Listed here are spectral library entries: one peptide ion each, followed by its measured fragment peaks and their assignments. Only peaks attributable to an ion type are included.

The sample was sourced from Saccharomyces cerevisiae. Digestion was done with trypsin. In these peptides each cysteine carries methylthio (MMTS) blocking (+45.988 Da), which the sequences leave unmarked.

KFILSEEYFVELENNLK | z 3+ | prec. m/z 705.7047
102.055 6 E immonium
120.081 100 F immonium
129.103 29 y1-H2O
130.087 5 y1-NH3
136.076 42 Y immonium
147.114 7 y1
173.129 5 int. LS-CO
189.087 4 int. SE-CO
200.140 4 int. NL-CO
201.125 6 int. LS
217.083 6 int. SE
228.137 3 int. NL
488.289 3 y4
599.311 4 y5-H2O
617.330 9 y5
730.412 12 y6
805.424 22 b13-H2O++
841.444 5 y7-H2O
847.464 8 b7
859.459 18 y7
958.522 7 y8
992.519 7 b8-H2O
1010.520 15 b8
1157.582 9 b9
Assignment confidence: almost certain